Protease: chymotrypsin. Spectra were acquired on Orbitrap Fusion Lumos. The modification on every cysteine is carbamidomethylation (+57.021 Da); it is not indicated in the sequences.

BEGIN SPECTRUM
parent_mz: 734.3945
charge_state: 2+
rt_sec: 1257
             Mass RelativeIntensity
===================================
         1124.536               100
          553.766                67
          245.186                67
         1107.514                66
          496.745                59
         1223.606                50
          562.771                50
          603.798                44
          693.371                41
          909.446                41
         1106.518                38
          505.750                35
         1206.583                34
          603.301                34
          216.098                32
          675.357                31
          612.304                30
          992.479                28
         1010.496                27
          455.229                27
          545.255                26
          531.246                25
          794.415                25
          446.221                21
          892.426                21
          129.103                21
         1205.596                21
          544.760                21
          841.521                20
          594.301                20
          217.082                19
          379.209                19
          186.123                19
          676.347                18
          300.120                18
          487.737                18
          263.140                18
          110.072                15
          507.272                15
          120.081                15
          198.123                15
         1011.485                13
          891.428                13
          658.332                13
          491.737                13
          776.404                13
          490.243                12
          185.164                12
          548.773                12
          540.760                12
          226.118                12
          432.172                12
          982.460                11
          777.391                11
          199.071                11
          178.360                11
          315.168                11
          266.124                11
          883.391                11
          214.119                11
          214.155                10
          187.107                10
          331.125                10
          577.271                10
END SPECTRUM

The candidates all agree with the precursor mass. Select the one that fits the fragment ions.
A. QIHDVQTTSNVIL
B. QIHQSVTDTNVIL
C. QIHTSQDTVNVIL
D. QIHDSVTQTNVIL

The answer is QIHQSVTDTNVIL, option B. Matched b and y ions by option: 8 for A, 14 for B, 8 for C and 10 for D.

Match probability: 99%
Matched peaks: imm H 110.07, internal-NV-28 186.12, internal-SV 187.11, internal-TD-18 199.07, internal-NV 214.12, a2 214.16, internal-QS 216.10, internal-TD 217.08, y2 245.19, internal-HQ 266.12, internal-QSV 315.17, internal-DTN 331.13, b3 379.21, internal-TDTN 432.17, b8-18(2+) 446.22, b8(2+) 455.23, b4-17 490.24, b9-18(2+) 496.75, b9(2+) 505.75, b4 507.27, b10-18(2+) 553.77, b10(2+) 562.77, b5-17 577.27, b5 594.30, b11-18(2+) 603.30, b11-17(2+) 603.80, b11(2+) 612.30, b6-18 675.36, b6-17 676.35, b6 693.37, b7-18 776.40, b7-17 777.39, b7 794.42, b8-18 891.43, b8-17 892.43, b8 909.45, b9-18 992.48, b9 1010.50, b10-18 1106.52, b10-17 1107.51, b10 1124.54, b11-18 1205.60, b11-17 1206.58, b11 1223.61